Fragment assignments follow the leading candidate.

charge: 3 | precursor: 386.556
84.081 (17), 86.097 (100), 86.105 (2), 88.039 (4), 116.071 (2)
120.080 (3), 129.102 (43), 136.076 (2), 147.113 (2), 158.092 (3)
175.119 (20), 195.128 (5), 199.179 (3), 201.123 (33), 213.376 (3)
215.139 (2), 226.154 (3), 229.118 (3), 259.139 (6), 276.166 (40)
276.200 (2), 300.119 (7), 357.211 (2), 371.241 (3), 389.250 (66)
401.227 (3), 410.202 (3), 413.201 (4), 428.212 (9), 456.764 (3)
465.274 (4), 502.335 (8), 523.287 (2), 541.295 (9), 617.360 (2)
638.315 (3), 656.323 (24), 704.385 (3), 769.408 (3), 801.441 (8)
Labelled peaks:
84.081	Imm-K-NH3
86.097	Imm-L/I
88.039	a1
158.092	y1-NH3
175.119	y1
195.128	y3++
201.123	a2
215.139	int. IT
226.154	int. KP
229.118	b2
259.139	y2-NH3
276.166	y2
300.119	int. PSD
357.211	b3
371.241	y3-H2O
389.250	y3
401.227	y7++
413.201	int. PSDI
428.212	int. KPSD
456.764	y8-NH3++
465.274	y8++
502.335	y4
523.287	b5-H2O
541.295	b5
617.360	y5
638.315	b6-H2O
656.323	b6
704.385	y6
769.408	b7
801.441	y7
Ranked matches:
#1 DIKPSDIITR: 0.99
Mods: none | Calculated mass: 1156.6452 Da | Explained intensity: 86% | Backbone bonds with an ion: 8 of 9 | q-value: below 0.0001

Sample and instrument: The sample under study is from Maribacter sp. MAR_2009_72. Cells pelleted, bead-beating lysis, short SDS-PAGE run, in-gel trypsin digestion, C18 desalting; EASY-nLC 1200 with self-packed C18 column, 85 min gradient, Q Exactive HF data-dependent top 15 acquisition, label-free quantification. Sample conditions: strain: MAR_2009_72 (DSM 29384); material: cells; medium: HaHa_100V with 0.3 g/L casamino acids; treatment: galactose; dose: 2 g/L; time: harvest at OD600 0.25. Protease used: trypsin. How were the spectra acquired? On Q Exactive HF, using HCD.